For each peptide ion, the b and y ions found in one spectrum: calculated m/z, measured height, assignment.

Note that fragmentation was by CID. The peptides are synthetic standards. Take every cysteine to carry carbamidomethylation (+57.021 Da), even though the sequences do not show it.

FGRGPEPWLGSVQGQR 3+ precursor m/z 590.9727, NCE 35
175.119:1 "y1"
181.103:1 "b3++"
205.097:1 "b2"
209.614:1 "b4++"
258.140:2 "b5++"
294.167:2 "y5++"
303.178:6 "y2"
322.661:1 "b6++"
337.683:1 "y6++"
360.199:11 "y3"
361.198:2 "b3"
366.193:3 "y7++"
371.188:3 "b7++"
418.220:1 "b4"
422.735:9 "y8++"
464.227:19 "b8++"
488.258:22 "y4"
515.273:9 "b5"
515.775:9 "y9++"
520.769:100 "b9++"
549.280:21 "b10++"
564.301:17 "y10++"
587.326:2 "y5"
592.796:1 "b11++"
628.823:4 "y11++"
642.330:15 "b12++"
644.315:11 "b6"
674.358:13 "y6"
677.349:5 "y12++"
705.860:7 "y13++"
706.359:21 "b13++"
731.379:54 "y7"
734.870:6 "b14++"
741.368:4 "b7"
783.910:4 "y14++"
798.900:7 "b15++"
844.464:9 "y8"
927.447:9 "b8"
1030.543:1 "y9"
1040.531:3 "b9"
1097.553:1 "b10"
1127.596:1 "y10"
1184.585:1 "b11"
1256.638:1 "y11"
1283.653:1 "b12"
1468.733:1 "b14"

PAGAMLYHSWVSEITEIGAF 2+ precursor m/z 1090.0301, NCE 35
407.229:6 "y4"
428.196:1 "b5"
536.271:3 "y5"
541.280:4 "b6"
557.761:1 "b10++"
607.295:1 "b11++"
637.319:10 "y6"
650.811:1 "b12++"
704.344:5 "b7"
715.332:13 "b13++"
738.362:1 "y13++"
750.403:5 "y7"
771.874:24 "b14++"
819.894:2 "y14++"
822.398:12 "b15++"
841.403:11 "b8"
876.436:2 "y15++"
879.446:4 "y8"
886.919:100 "b16++"
928.435:7 "b9"
941.956:21 "y16++"
943.461:37 "b17++"
966.478:9 "y9"
971.972:47 "b18++"
977.474:1 "y17++"
1007.491:65 "b19++"
1041.504:1 "y19++"
1065.546:3 "y10"
1114.514:13 "b10"
1213.582:57 "b11"
1251.626:2 "y11"
1300.614:8 "b12"
1338.658:2 "y12"
1429.657:19 "b13"
1475.717:5 "y13"
1542.741:39 "b14"
1638.780:3 "y14"
1643.789:11 "b15"
1751.864:2 "y15"
1772.831:17 "b16"
1882.904:1 "y16"
1885.915:1 "b17"
1942.937:1 "b18"
1953.942:1 "y17"

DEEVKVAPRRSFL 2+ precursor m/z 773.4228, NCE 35
245.077:2 "b2"
279.170:1 "y2"
350.679:1 "b6++"
366.202:1 "y3"
374.119:5 "b3"
386.198:1 "b7++"
388.232:1 "y6++"
473.188:4 "b4"
473.285:4 "y8++"
512.775:2 "b9++"
522.303:4 "y4"
537.333:4 "y9++"
586.867:20 "y10++"
590.825:2 "b10++"
601.283:2 "b5"
634.341:5 "b11++"
651.388:29 "y11++"
678.405:2 "y5"
700.351:6 "b6"
707.875:46 "b12++"
715.909:100 "y12++"
775.457:1 "y6"
846.494:3 "y7"
868.441:1 "b8"
945.563:2 "y8"
1024.542:2 "b9"
1073.658:1 "y9"
1172.726:1 "y10"
1180.643:1 "b10"
1267.675:1 "b11"
1301.769:1 "y11"
1430.811:1 "y12"

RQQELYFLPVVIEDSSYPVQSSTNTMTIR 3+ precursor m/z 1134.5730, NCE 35
368.195:1 "y6++"
389.251:6 "y3"
413.226:4 "b3"
462.234:3 "y8++"
483.246:1 "b7++"
505.750:3 "y9++"
520.291:7 "y4"
542.268:3 "b4"
569.780:2 "y10++"
621.339:8 "y5"
655.352:7 "b5"
667.840:7 "y12++"
687.382:15 "b11++"
735.382:13 "y6"
749.372:16 "y13++"
808.446:4 "b13++"
818.416:6 "b6"
836.404:11 "y15++"
836.429:11 "y7"
909.475:21 "b15++"
923.461:11 "y8"
958.439:12 "y17++"
965.484:17 "b7"
1010.494:28 "y9"
1034.523:25 "b17++"
1064.515:16 "y19++"
1078.568:50 "b8"
1083.049:15 "b18++"
1114.049:29 "y20++"
1138.552:4 "y10"
1162.576:8 "y21++"
1175.621:1 "b9"
1196.613:8 "b20++"
1237.620:8 "y11"
1240.129:19 "b21++"
1274.689:8 "b10"
1283.645:20 "b22++"
1292.652:6 "y23++"
1334.673:100 "y12"
1373.758:10 "b11"
1391.190:3 "b24++"
1430.725:4 "y25++"
1441.714:17 "b25++"
1486.842:10 "b12"
1497.737:13 "y13"
1557.758:1 "b27++"
1559.276:4 "y27++"
1584.769:2 "y14"
1615.884:8 "b13"
1671.801:2 "y15"
1786.828:1 "y16"
1904.975:2 "b16"
1915.870:3 "y17"

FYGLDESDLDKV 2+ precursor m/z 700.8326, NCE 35
246.181:8 "y2"
311.139:25 "b2"
338.679:1 "y6++"
361.208:7 "y3"
368.160:29 "b3"
460.714:4 "y8++"
474.292:41 "y4"
481.245:13 "b4"
517.256:1 "y9++"
545.767:5 "y10++"
589.319:12 "y5"
596.271:16 "b5"
627.298:11 "y11++"
642.293:31 "b11++"
676.351:20 "y6"
725.314:8 "b6"
805.394:19 "y7"
812.346:2 "b7"
920.421:56 "y8"
927.373:9 "b8"
1033.505:7 "y9"
1040.457:6 "b9"
1090.526:100 "y10"
1155.484:20 "b10"
1253.590:2 "y11"
1283.579:4 "b11"

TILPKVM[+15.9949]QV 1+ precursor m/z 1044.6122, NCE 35
328.223:1 "b3"
393.180:2 "y3"
425.276:1 "b4"
492.249:2 "y4"
553.371:2 "b5"
620.344:3 "y5"
652.439:25 "b6"
717.396:100 "y6"
799.475:10 "b7"
830.480:27 "y7"
927.533:15 "b8"
943.565:1 "y8"

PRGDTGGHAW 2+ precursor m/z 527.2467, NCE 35
205.097:3 "y1"
254.161:2 "b2"
264.122:1 "y5++"
264.132:1 "b5++"
276.134:7 "y2"
311.183:1 "b3"
321.154:1 "b7++"
372.159:1 "y7++"
389.683:60 "b8++"
400.670:1 "y8++"
413.193:4 "y3"
425.202:100 "b9++"
426.210:12 "b4"
470.215:2 "y4"
478.720:2 "y9++"
584.279:2 "b6"
628.284:6 "y6"
641.300:7 "b7"
743.311:1 "y7"
778.359:15 "b8"
800.332:2 "y8"
849.396:3 "b9"
956.433:1 "y9"

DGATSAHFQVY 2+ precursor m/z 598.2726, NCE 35
173.056:1 "b2"
182.081:10 "y1"
244.093:3 "b3"
281.150:14 "y2"
320.638:1 "b7++"
345.140:3 "b4"
347.171:1 "y5++"
382.690:1 "y6++"
394.172:1 "b8++"
409.208:1 "y3"
432.173:1 "b5"
458.201:9 "b9++"
476.730:3 "y8++"
503.210:2 "b6"
507.736:100 "b10++"
512.248:2 "y9++"
556.277:1 "y4"
640.269:2 "b7"
693.336:3 "y5"
764.373:3 "y6"
787.337:2 "b8"
851.405:6 "y7"
915.396:43 "b9"
952.452:8 "y8"
1014.464:66 "b10"
1023.489:1 "y9"
1080.511:1 "y10"